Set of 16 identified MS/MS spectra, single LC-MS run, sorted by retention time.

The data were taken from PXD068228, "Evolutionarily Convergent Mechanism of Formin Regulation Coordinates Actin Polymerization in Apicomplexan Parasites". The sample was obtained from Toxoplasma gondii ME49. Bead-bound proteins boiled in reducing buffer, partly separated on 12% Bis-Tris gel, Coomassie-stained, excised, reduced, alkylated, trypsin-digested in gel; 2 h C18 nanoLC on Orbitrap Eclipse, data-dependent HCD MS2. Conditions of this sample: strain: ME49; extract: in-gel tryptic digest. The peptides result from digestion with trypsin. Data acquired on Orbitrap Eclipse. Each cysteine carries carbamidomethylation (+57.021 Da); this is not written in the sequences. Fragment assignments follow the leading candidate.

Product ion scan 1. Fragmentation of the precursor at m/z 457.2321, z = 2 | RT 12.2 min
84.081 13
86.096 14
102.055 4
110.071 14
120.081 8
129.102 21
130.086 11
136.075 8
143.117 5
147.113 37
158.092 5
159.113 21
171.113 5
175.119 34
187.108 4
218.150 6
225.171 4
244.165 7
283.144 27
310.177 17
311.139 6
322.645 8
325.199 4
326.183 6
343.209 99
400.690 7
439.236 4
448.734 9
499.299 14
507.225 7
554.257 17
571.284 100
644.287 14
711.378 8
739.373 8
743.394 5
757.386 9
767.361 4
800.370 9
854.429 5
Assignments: 147.11 is y1; 129.10 is y1-H2O; 644.29 is y5; 86.10 is immonium L/I; 110.07 is immonium H; 84.08 is immonium K-NH3; 130.09 is y1-NH3; 800.37 is y7; 322.65 is y5^2+; 400.69 is y7^2+; 507.23 is y4; 218.15 is y2; 143.12 is a2; 171.11 is b2; 102.06 is immonium E
Peptide: LGVHCEAK
Assignment confidence: 99%
Probably co-isolated: RLGEDPAR, charge 2, m/z 457.25; its peaks: 175.12 is y1; 343.21 is y3; 571.28 is b5; 739.37 is b7; 757.39 is y7

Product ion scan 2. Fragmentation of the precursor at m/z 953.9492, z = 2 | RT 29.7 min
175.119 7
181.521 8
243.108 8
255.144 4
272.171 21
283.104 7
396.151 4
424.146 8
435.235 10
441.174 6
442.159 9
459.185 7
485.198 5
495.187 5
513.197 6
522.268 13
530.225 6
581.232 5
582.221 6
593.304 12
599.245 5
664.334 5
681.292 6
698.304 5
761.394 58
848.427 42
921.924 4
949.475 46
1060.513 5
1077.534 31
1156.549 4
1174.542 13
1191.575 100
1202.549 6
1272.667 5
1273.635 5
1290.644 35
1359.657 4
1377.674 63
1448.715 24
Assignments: 1191.58 is y11; 1377.67 is y13; 761.39 is y7; 949.48 is y9; 848.43 is y8; 1290.64 is y12; 1077.53 is y10; 1448.72 is y14; 272.17 is y2; 1174.54 is y11-NH3; 522.27 is y4; 593.30 is y5; 435.24 is y3; 442.16 is b5-NH3; 243.11 is NQ internal; 459.19 is b5; 175.12 is y1; 530.23 is b6; 441.17 is b5-H2O; 513.20 is b6-NH3; 698.30 is b8-H2O; 1060.51 is y10-NH3; 599.25 is b7-H2O; 1359.66 is y13-H2O; 255.14 is y2-NH3
Peptide: ASEGNASVNQTSPAASYPR
Assignment confidence: 99%

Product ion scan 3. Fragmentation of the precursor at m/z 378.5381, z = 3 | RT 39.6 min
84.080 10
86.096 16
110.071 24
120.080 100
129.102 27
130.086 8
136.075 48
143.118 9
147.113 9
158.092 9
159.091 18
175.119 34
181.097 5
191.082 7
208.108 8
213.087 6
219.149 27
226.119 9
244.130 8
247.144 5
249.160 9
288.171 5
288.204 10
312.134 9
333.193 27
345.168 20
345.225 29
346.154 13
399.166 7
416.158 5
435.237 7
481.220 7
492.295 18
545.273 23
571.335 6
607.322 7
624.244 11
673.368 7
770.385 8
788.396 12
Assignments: 120.08 is immonium F; 219.15 is a2; 333.19 is y2; 129.10 is y1-H2O; 545.27 is y4; 159.09 is immonium W; 788.40 is y6; 84.08 is immonium K-NH3; 147.11 is y1; 130.09 is y1-NH3; 244.13 is DK internal; 770.39 is y6-H2O; 673.37 is y5; 399.17 is PDW internal; 213.09 is PD internal; 247.14 is b2
Peptide: VFVDKPDWK
Assignment confidence: 99%

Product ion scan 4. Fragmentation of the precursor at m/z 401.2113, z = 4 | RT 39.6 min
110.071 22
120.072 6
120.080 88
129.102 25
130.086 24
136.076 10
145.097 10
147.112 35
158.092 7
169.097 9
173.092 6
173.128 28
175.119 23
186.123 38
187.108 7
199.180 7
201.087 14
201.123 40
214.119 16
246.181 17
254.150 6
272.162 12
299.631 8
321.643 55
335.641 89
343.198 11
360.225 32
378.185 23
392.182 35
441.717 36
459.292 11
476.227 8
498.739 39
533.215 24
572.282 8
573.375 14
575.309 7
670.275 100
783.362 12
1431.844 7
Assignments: 670.28 is b5; 335.64 is b5^2+; 120.08 is immonium F; 498.74 is b8^2+; 186.12 is VN-CO internal; 441.72 is b7^2+; 392.18 is b6^2+; 147.11 is y1; 360.23 is y3; 129.10 is y1-H2O; 130.09 is y1-NH3; 533.22 is b4; 110.07 is immonium H; 246.18 is y2; 214.12 is VN internal; 201.09 is b3-NH3^2+; 783.36 is b6; 343.20 is y3-NH3; 459.29 is y4
Peptide: TRCDHIVNFVNVK
Assignment confidence: 99%

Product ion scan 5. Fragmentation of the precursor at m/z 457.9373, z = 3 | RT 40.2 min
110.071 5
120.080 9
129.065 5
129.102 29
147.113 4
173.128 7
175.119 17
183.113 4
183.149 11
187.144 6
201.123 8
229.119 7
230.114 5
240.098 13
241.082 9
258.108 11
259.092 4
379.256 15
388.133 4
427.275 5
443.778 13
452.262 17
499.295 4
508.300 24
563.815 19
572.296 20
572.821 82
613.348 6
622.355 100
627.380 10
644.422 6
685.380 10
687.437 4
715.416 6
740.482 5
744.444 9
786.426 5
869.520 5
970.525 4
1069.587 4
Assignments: 622.36 is y10^2+; 572.82 is y9^2+; 508.30 is y8^2+; 563.82 is y9-H2O^2+; 175.12 is y1; 452.26 is prec-NH3^3+; 379.26 is y6^2+; 443.78 is y7^2+; 241.08 is EE-H2O internal; 201.12 is LS internal; 229.12 is VE internal; 173.13 is LS-CO internal; 613.35 is y10-H2O^2+; 644.42 is y5; 427.28 is y3-NH3; 740.48 is y6-NH3; 869.52 is y7-NH3; 259.09 is EE internal; 388.13 is EEE internal; 183.11 is LS-H2O internal; 499.30 is y8-H2O^2+
Peptide: KVEEELSLLRR
Assignment confidence: 99%

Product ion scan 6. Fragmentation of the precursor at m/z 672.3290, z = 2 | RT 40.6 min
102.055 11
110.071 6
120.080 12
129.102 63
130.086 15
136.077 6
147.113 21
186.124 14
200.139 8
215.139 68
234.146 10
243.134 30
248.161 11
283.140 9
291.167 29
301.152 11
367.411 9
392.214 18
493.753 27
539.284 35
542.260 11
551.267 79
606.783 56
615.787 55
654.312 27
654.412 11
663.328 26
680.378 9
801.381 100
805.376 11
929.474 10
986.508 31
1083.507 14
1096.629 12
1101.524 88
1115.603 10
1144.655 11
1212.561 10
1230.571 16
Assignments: 801.38 is y7; 1101.52 is y10; 551.27 is y10^2+; 215.14 is a2; 129.10 is y1-H2O; 606.78 is y11-H2O^2+; 615.79 is y11^2+; 539.28 is y5; 986.51 is y9; 243.13 is b2; 291.17 is y3; 493.75 is y9^2+; 654.31 is y6; 663.33 is prec-H2O^2+; 147.11 is y1; 392.21 is y4; 1230.57 is y11; 130.09 is y1-NH3; 186.12 is GK internal; 1083.51 is y10-H2O; 120.08 is immonium F; 102.06 is immonium E; 805.38 is b7; 301.15 is DGK internal; 542.26 is y10-H2O^2+; 234.15 is y2; 929.47 is y8; 1212.56 is y11-H2O
Peptide: LEDGKFDFTGSK
Assignment confidence: 99%

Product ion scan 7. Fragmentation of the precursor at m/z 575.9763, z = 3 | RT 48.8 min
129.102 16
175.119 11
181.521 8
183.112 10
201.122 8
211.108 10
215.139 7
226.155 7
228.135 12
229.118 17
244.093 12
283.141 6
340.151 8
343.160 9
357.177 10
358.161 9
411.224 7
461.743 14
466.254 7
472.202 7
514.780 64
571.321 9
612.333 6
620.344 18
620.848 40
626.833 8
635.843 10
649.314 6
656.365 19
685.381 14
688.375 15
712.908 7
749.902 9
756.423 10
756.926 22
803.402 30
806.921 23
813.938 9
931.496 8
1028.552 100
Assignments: 1028.55 is y10; 514.78 is y10^2+; 803.40 is y8; 806.92 is y15^2+; 229.12 is EV internal; 688.38 is y7; 685.38 is y13^2+; 244.09 is NE internal; 228.14 is b2; 175.12 is y1; 635.84 is y12^2+; 211.11 is b2-NH3; 357.18 is b3; 571.32 is y11^2+; 358.16 is EVE internal; 343.16 is NEV internal; 749.90 is y14^2+; 931.50 is y9; 340.15 is b3-NH3; 626.83 is y12-H2O^2+; 201.12 is EV-CO internal; 472.20 is NEVE internal; 466.25 is y9^2+; 226.16 is PK internal
Peptide: INEVEIPKDANTGGLR
Assignment confidence: 99%

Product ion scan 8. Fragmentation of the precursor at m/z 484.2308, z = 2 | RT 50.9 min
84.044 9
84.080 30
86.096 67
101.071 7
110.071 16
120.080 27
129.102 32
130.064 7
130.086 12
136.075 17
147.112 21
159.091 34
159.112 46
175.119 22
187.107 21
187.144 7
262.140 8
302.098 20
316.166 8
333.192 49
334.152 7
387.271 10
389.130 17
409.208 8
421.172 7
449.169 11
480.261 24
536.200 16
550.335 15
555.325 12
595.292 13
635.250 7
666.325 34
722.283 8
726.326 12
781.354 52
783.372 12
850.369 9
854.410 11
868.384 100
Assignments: 868.38 is y7; 781.35 is y6; 333.19 is y2; 159.11 is a2; 159.09 is immonium W; 666.33 is y5; 129.10 is y1-H2O; 84.08 is immonium K-NH3; 120.08 is immonium F; 480.26 is y3; 187.11 is b2; 147.11 is y1; 302.10 is DAD internal; 389.13 is SDAD internal; 595.29 is y4; 130.09 is y1-NH3; 449.17 is DADF internal; 850.37 is y7-H2O; 316.17 is y2-NH3
Peptide: VSDADFWK
Assignment confidence: 99%

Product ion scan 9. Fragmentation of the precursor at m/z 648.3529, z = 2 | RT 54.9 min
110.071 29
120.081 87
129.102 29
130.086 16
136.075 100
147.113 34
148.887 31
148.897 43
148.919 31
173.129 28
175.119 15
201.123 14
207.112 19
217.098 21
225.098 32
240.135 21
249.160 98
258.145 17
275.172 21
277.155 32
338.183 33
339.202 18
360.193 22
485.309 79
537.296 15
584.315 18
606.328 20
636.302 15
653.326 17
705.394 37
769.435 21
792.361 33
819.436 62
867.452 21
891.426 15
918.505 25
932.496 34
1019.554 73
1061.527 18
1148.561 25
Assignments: 136.08 is immonium Y; 249.16 is a2; 485.31 is y4; 1019.55 is y9; 819.44 is y7; 705.39 is y6; 147.11 is y1; 277.16 is b2; 129.10 is y1-H2O; 173.13 is TV-CO internal; 918.51 is y8; 360.19 is b3-H2O; 275.17 is y2; 339.20 is PIQ internal; 258.15 is y2-NH3; 130.09 is y1-NH3; 891.43 is b8-NH3; 201.12 is TV internal
Peptide: YITVNGYPIQK
Assignment confidence: 99%

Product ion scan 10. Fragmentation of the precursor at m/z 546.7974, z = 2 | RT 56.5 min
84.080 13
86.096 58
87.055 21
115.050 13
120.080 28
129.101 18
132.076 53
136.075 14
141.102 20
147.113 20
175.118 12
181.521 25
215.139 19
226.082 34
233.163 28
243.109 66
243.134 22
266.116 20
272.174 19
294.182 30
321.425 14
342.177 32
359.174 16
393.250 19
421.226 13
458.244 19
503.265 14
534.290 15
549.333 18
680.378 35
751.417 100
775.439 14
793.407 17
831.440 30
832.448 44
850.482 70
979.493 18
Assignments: 751.42 is y7; 850.48 is y8; 243.11 is b2; 680.38 is y6; 226.08 is b2-NH3; 342.18 is b3; 294.18 is y2; 120.08 is immonium F; 87.06 is a1; 147.11 is y1; 393.25 is y3; 129.10 is y1-H2O; 549.33 is y5; 359.17 is VAMG internal; 84.08 is immonium K-NH3
Peptide: NQVAMGVVFK
Assignment confidence: 99%

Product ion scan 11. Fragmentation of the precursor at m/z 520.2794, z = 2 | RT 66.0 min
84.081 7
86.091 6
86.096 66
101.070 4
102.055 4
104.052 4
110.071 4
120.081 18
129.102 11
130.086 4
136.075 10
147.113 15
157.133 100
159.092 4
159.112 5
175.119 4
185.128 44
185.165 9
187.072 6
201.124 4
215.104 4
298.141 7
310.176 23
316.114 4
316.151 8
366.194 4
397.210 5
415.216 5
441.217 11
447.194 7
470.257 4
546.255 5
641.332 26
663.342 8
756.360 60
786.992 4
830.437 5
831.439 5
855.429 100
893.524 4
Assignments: 855.43 is y7; 157.13 is a2; 86.10 is immonium L/I; 756.36 is y6; 185.13 is b2; 641.33 is y5; 310.18 is y2; 147.11 is y1; 441.22 is y3; 129.10 is y1-H2O; 136.08 is immonium Y; 316.15 is DSL internal; 447.19 is DSLM internal; 298.14 is DSL-H2O internal; 84.08 is immonium K-NH3; 415.22 is LVDS internal; 130.09 is y1-NH3; 215.10 is VD internal; 201.12 is SL internal; 104.05 is immonium M
Peptide: ALVDSLMYK
Assignment confidence: 99%

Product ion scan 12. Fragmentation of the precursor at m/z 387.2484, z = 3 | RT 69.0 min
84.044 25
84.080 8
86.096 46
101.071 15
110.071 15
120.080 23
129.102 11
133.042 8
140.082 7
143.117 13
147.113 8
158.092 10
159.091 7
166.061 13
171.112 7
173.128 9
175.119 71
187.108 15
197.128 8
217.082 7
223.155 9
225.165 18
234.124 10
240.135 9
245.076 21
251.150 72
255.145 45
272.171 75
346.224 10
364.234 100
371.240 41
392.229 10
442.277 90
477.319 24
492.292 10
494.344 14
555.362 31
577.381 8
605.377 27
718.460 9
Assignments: 364.23 is b3; 442.28 is y4; 272.17 is y2; 251.15 is b2; 175.12 is y1; 86.10 is immonium L/I; 255.15 is y2-NH3; 371.24 is y3; 555.36 is y5; 605.38 is b5; 84.04 is immonium Q-NH3; 477.32 is b4; 101.07 is immonium Q; 110.07 is immonium H; 143.12 is AV-CO internal; 158.09 is y1-NH3; 492.29 is HLLQ internal; 346.22 is b3-H2O; 718.46 is b6; 223.16 is a2; 197.13 is VP internal; 577.38 is a5; 171.11 is AV internal
Peptide: IHLLQLAVPR
Assignment confidence: 99%

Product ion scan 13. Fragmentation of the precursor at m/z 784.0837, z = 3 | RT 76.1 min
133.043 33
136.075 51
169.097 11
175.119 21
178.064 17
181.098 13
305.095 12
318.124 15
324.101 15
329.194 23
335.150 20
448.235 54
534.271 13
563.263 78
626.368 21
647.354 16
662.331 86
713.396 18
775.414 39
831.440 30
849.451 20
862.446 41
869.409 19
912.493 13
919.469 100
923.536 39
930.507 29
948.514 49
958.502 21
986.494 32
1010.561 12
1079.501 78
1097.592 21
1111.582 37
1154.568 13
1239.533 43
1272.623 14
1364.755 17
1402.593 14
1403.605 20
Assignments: 662.33 is b13-NH3^2+; 923.54 is y9; 986.49 is b9; 329.19 is y3; 958.50 is a9; 626.37 is y6; 1097.59 is y11; 175.12 is y1; 335.15 is b6-H2O^2+; 869.41 is b8-H2O; 713.40 is y7; 1364.76 is y14; 1154.57 is b11; 1010.56 is y10
Peptide: DREASQLSVPAVSSPLSPTVPGR
Assignment confidence: 90%
Probably co-isolated: IPEHGLTTVYCCGSLVDLCR, charge 3, m/z 784.04; its peaks: 448.24 is y3; 534.27 is b5; 563.26 is y4; 647.35 is b6; 775.41 is y6; 849.45 is b8; 862.45 is y7; 919.47 is y8; 948.51 is b9; 1079.50 is y9; 1111.58 is b10; 1239.53 is y10; 1402.59 is y11

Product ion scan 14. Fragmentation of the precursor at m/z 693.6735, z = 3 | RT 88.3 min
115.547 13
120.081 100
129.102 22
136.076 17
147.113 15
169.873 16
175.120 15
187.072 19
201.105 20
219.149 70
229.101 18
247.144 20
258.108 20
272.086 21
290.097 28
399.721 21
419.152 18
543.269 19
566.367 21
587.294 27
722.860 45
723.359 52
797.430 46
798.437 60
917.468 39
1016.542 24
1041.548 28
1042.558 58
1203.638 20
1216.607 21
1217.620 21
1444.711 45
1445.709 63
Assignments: 120.08 is immonium F; 219.15 is a2; 1445.71 is y12 iso1; 723.36 is y12^2+ iso1; 1444.71 is y12; 722.86 is y12^2+; 917.47 is y7; 290.10 is SDS internal; 1016.54 is y8; 129.10 is y1-H2O; 1217.62 is y10 iso1; 1216.61 is y10; 272.09 is SDS-H2O internal; 247.14 is b2; 543.27 is y4; 147.11 is y1
Peptide: VFSDSVPMAEVNFLCVHK
Assignment confidence: 90%
Probably co-isolated: GEASPFPLPWER, charge 2, m/z 693.35; its peaks: 175.12 is y1; 187.07 is b2; 258.11 is b3; 587.29 is y4; 797.43 is y6; 1041.55 is y8

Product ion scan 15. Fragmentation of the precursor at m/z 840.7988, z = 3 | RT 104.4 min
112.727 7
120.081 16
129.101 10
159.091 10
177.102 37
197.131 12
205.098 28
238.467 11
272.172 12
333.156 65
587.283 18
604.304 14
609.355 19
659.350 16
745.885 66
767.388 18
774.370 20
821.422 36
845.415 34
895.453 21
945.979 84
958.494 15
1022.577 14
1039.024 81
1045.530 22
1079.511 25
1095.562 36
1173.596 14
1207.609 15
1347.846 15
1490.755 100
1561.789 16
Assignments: 845.42 is y8; 1045.53 is y10; 774.37 is y7; 659.35 is y6; 958.49 is y9; 1022.58 is b9; 1173.60 is y11; 272.17 is y2
Peptide: AKLAYYVNVLLVQSLADTTANPR
Assignment confidence: 90%
Probably co-isolated: GFQIWTDLAPSVKEEPDLMFAK, charge 3, m/z 841.43; its peaks: 205.10 is b2; 333.16 is b3; 821.42 is y7; 1079.51 is y9; 1207.61 is y10; 1490.76 is y13; 1561.79 is y14

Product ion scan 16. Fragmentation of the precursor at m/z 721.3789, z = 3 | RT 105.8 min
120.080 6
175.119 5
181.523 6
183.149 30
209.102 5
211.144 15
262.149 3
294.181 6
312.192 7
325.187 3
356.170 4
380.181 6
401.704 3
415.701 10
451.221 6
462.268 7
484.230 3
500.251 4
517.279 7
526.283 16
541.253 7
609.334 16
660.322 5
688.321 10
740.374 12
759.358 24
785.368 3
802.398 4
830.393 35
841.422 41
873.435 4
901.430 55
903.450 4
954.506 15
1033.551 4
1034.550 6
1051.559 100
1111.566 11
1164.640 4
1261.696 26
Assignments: 1051.56 is y9; 901.43 is b9; 841.42 is y7; 830.39 is b8; 183.15 is PL-CO internal; 1261.70 is y11; 759.36 is b7; 609.33 is y5; 526.28 is y9^2+; 211.14 is PL internal; 954.51 is y8; 740.37 is y6; 1111.57 is b11; 415.70 is b8^2+; 688.32 is b6; 312.19 is PLT internal; 517.28 is y9-H2O^2+; 462.27 is y4; 541.25 is b5; 451.22 is b9^2+; 120.08 is immonium F; 294.18 is PLT-H2O internal; 380.18 is b7^2+; 175.12 is y1; 209.10 is b2; 660.32 is a6; 873.44 is a9; 1033.55 is y9-H2O; 802.40 is a8; 356.17 is b3; 1164.64 is y10; 484.23 is b4; 262.15 is y2
Peptide: AHFQGFAAAPLPLTMFSLSR
Assignment confidence: 99%